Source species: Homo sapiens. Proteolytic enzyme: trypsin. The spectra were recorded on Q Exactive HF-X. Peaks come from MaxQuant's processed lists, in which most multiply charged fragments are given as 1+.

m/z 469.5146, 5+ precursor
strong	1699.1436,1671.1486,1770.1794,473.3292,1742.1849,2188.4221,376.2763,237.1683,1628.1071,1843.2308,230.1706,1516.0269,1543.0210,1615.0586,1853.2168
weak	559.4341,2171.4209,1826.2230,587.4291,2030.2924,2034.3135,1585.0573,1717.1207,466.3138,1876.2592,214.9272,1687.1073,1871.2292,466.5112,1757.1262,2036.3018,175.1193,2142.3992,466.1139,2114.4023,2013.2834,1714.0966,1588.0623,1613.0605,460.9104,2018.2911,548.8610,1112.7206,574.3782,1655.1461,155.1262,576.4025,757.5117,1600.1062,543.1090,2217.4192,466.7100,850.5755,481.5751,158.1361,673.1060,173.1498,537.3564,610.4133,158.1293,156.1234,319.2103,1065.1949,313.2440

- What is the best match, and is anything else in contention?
  [+229.1629]-K[+229.1629]PK[+229.1629]K[+229.1629]ATGAATPK[+229.1629] 98%

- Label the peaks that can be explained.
  y1 at 376.2763, y2 at 473.3292, y2^2 at 237.1683, y3 at 574.3782, y11 at 1757.1262, b1 at 587.4291, b7 at 1628.1071, b8 at 1699.1436, b9 at 1770.1794, b10 at 1871.2292, b10-H2O at 1853.2168, a1 at 559.4341, a7 at 1600.1062, a8 at 1671.1486, a9 at 1742.1849, a10 at 1843.2308, prec-NH3^5 at 466.1139, cleaved tag at 230.1706, prec-NH3^5 iso1 at 466.3138, prec-NH3^5 iso2 at 466.5112, prec-NH3^5 iso3 at 466.7100

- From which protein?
  Histone H1.4 (H1-4, P10412), residues 137 to 148.

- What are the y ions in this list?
  y1, y2, y3 and y11.

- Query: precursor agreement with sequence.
  From the calculated m/z, 469.5150, an error of -0.9 ppm follows.

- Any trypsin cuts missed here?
  n = 2; after K3 and K4.